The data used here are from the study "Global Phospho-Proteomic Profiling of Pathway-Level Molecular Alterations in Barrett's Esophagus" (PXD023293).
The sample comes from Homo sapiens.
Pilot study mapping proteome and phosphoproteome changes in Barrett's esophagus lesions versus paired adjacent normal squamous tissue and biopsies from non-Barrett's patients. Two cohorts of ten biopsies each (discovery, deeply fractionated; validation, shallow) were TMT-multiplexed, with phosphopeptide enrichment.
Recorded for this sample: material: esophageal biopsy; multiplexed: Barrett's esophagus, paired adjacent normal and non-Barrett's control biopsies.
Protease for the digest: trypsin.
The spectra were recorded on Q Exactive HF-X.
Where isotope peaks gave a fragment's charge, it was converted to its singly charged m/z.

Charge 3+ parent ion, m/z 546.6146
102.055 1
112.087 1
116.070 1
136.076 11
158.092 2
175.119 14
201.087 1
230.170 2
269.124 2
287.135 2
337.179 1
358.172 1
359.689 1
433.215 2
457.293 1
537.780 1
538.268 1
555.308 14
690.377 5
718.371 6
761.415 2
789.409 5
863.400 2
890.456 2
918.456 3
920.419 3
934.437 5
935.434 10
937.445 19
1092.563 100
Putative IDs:
- [TMT6plex]-VQTESSTGSVGSNR (0.60)
Annotated peaks:
imm. E: 102.055
imm. R-NH3: 112.087
y1-NH3: 158.092
y1: 175.119
intact tag: 230.170
y4: 433.215
b2: 457.293
y10-NH3: 934.437